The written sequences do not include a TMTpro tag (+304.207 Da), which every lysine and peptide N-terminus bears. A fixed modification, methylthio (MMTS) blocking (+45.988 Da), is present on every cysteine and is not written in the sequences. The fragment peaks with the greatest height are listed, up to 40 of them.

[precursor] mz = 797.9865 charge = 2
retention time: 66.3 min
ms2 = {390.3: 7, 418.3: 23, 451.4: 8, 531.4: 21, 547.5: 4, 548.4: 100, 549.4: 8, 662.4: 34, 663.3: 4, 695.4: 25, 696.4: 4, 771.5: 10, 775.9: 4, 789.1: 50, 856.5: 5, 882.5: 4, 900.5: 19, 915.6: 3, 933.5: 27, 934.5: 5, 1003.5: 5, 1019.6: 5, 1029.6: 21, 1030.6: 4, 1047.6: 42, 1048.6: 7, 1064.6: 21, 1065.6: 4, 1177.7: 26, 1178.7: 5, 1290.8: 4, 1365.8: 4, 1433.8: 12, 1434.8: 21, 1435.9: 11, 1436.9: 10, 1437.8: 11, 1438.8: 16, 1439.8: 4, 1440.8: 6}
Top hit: ILMHTFPK - almost certain
PTMs: only the fixed ones
Bond coverage: 6 of 7
Protein match: Nucleolar complex protein 3 homolog (NOC3L, Q8WTT2)
Protein positions: 651-658
Species: Homo sapiens
Observed mass: 1593.958 Da
Fragment assignments: y2+ 548.4, precursor-H2O++ 789.1, b6+ 1047.6, b3+ 662.4, y5+ 933.5, y7+ 1177.7, y3+ 695.4, b1+ 418.3, b2+ 531.4, y6+ 1064.6, b6-H2O+ 1029.6, b5+ 900.5, a4+ 771.5, y2+ M+1 549.4, y1+ 451.4, a1+ 390.3, b6+ M+1 1048.6, y7+ M+1 1178.7, y5+ M+1 934.5, a6+ 1019.6, b5-H2O+ 882.5, y3+ M+1 696.4, b3+ M+1 663.3, y6+ M+1 1065.6, y5-H2O+ 915.6

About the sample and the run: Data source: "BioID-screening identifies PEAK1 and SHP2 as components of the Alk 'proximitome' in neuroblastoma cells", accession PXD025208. The material is from Homo sapiens. Experimental condition: strain: neuroblastoma cell line expressing inducible ALK-BirA*; material: cells; extract: streptavidin pull-down of biotinylated proteins. enzyme=trypsin. Instrument: Orbitrap Fusion Lumos (fragmentation by CID). Low-resolution MS/MS; allow 0.5 m/z on fragment masses.